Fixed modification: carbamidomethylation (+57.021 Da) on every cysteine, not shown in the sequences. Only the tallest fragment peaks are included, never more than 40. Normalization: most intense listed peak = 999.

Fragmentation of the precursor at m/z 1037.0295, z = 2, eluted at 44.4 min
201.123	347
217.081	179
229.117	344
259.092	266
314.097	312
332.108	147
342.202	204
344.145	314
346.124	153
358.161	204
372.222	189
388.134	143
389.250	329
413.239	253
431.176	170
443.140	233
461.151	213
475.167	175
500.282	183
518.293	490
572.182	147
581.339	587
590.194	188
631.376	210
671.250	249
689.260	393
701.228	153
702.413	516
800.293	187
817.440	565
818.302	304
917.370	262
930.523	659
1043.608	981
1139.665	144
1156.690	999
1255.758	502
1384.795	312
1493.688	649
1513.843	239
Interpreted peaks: 201.12 -> a2, 217.08 -> int SE, 229.12 -> b2, 259.09 -> int EE, 314.10 -> int EDS-H2O, 332.11 -> int EDS, 342.20 -> int EVI, 344.15 -> b3, 346.12 -> int SEE, 358.16 -> int EEV, 372.22 -> y3-NH3, 388.13 -> int EEE, 389.25 -> y3, 413.24 -> int LLDA, 431.18 -> b4, 461.15 -> int EDSE, 475.17 -> int SEEE, 500.28 -> y4-H2O, 518.29 -> y4, 631.38 -> y5, 671.25 -> b6-H2O, 689.26 -> b6, 702.41 -> y6, 800.29 -> b7-H2O, 817.44 -> y7, 818.30 -> b7, 917.37 -> b8, 930.52 -> y8, 1043.61 -> y9, 1139.67 -> y10-NH3, 1156.69 -> y10, 1255.76 -> y11, 1384.80 -> y12, 1513.84 -> y13
Top candidate: VEDSEEEVILLDAIENKK
Conf.: confident, 99%
Also possible: none
Mods: none | Formula: C89H149N21O35 | Calculated mass: 2072.0525 Da | Matched intensity: 85% | Bond coverage: 14 of 17 | Protein: oxoglutarate dehydrogenase (succinyl-transferring) (kgd, A5FKI2) | Organism: Flavobacterium johnsoniae | Neutral mass: 2072.044 Da | Residues the ladder does not order: V1-E2, N16-K18

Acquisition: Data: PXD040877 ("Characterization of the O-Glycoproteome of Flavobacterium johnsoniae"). Organism of origin: Flavobacterium johnsoniae UW101. Sample details: strain: UW101; extract: SDS-PAGE gel bands, trypsin digest. Enzyme: trypsin. Tandem mass spectra were obtained on Orbitrap Fusion Lumos.